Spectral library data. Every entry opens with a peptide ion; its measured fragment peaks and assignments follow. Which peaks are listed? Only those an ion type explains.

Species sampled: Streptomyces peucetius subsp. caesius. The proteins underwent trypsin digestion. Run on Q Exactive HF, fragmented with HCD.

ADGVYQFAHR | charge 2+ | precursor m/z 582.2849
84.045   14.7 Q-NH3 immonium
101.071   16.7 Q immonium
110.071   40.4 H immonium
120.081   43.1 F immonium
136.076   46.8 Y immonium
158.093   21.6 y1-NH3
159.077   13.8 a2
175.119   100.0 y1
187.071   16.0 b2
244.093   46.5 b3
320.162   18.2 internal-GVY
383.214   17.8 y3
530.282   34.4 y4
658.341   28.4 y5
821.404   68.4 y6
Estimated probability: 0.99

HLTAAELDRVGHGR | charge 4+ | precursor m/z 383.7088
110.072   100.0 H immonium
112.087   14.3 R-NH3 immonium
145.097   6.0 internal-TA-CO
157.109   8.4 y1-H2O
158.093   12.1 y1-NH3
173.092   7.0 internal-TA
175.119   41.2 y1
197.128   8.3 internal-LT-H2O
201.124   6.7 internal-LD-CO
215.138   7.6 internal-LT
223.156   31.8 a2
229.118   5.1 internal-LD
232.141   19.1 y2
251.150   63.5 b2
332.685   7.8 y6-NH3²⁺
334.188   8.9 b3-H2O
341.199   35.1 y6²⁺
352.197   15.3 b3
369.198   12.2 y3
390.203   10.0 y7-NH3²⁺
398.713   36.5 y7²⁺
405.225   13.5 b4-H2O
423.237   28.9 b4
426.222   17.4 y4
455.253   53.0 y8²⁺
494.270   18.5 b5
510.771   29.9 y9-H2O²⁺
519.777   43.7 y9²⁺
525.288   14.4 y5
555.295   19.1 y10²⁺
623.319   4.7 b6
664.358   5.0 y6-NH3
779.393   8.7 y7-NH3
Estimated probability: 0.99

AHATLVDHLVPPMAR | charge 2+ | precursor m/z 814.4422
175.119   24.6 y1
181.109   10.0 a2
209.104   65.8 b2
246.156   25.4 y2
262.130   5.8 b3-H2O
280.141   32.3 b3
363.178   12.9 b4-H2O
381.189   13.6 b4
466.277   4.8 a5
474.251   5.5 y4
476.263   14.2 b5-H2O
494.271   11.9 b5
554.276   13.9 y5-NH3
571.303   100.0 y5
575.327   3.6 b6-H2O
593.342   9.5 b6
670.372   22.9 y6
708.368   11.2 b7
710.393   6.5 y13²⁺
783.461   17.3 y7
817.432   5.8 a8
845.430   9.2 b8
920.514   47.0 y8
930.515   4.9 a9
958.511   19.5 b9
1035.542   27.4 y9
1057.582   18.9 b10
1134.614   21.7 y10
1247.698   10.7 y11
1348.744   15.0 y12
1419.777   16.4 y13
Estimated probability: 0.99

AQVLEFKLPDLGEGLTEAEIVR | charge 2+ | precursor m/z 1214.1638
175.119   6.0 y1
183.077   3.9 b2-NH3
185.166   2.9 internal-VL-CO
200.103   24.4 b2
213.161   5.9 internal-VL
243.134   6.0 internal-LE
276.171   8.8 internal-FK
299.172   24.4 b3
314.173   1.8 internal-AEI
324.192   1.8 internal-VLE-H2O
341.220   1.8 internal-QVL
342.202   6.6 internal-VLE
387.273   3.7 y3
389.256   1.8 internal-FKL
390.204   3.8 internal-LEF
405.215   2.0 internal-EFK
412.257   7.5 b4
489.273   2.4 internal-VLEF
513.306   2.7 a5
518.298   4.4 internal-LEFK
523.292   1.8 b5-H2O
524.277   2.0 b5-NH3
541.300   12.9 b5
587.353   7.2 y5
660.374   2.2 a6
671.346   2.8 b6-NH3
688.366   9.9 b6
816.461   4.0 b7
870.486   1.9 y16²⁺
911.537   11.5 b8-H2O
929.547   34.2 b8
944.015   1.7 y17²⁺
987.548   9.5 y9
1116.603   2.2 y10
1141.628   2.1 b10
1173.611   12.1 y11
1286.698   23.7 y12
1401.713   4.2 y13
1498.779   100.0 y14
1593.842   1.8 b15-NH3
1611.862   30.7 y15
1739.962   12.1 y16
1887.035   7.8 y17
2016.075   4.5 y18
Estimated probability: 0.99